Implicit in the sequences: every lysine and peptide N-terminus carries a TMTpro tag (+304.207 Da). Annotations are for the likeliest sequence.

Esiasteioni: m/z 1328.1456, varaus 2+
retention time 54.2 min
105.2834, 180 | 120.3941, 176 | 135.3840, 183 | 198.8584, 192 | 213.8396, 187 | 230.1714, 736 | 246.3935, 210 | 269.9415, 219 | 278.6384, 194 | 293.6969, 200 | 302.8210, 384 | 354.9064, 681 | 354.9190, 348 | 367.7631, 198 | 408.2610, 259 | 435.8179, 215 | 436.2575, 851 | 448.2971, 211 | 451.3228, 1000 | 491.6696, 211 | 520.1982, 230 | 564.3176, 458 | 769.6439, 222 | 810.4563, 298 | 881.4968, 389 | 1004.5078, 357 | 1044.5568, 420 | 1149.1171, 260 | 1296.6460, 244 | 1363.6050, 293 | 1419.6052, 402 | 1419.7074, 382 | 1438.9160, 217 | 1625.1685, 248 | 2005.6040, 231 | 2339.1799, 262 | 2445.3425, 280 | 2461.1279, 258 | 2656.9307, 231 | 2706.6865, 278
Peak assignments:
408.26	a1
436.26	b1
451.32	y1
564.32	b2
810.46	y4
881.50	y5
1004.51	b6-CH4SO
1044.56	y6
1363.61	b9-CH4SO
Rank 1: MQM(+15.99)LEDEDDLAYAETEK, fairly confident
Mods: oxidation on M3; Calculated monoisotopic mass: 2654.2588 Da; Error: +6.7 ppm; Bond coverage: 6 of 16; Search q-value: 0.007

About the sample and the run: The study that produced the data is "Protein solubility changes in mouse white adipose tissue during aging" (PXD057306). Taxon: Mus musculus. The digestion used trypsin. Setup: Q Exactive HF, HCD.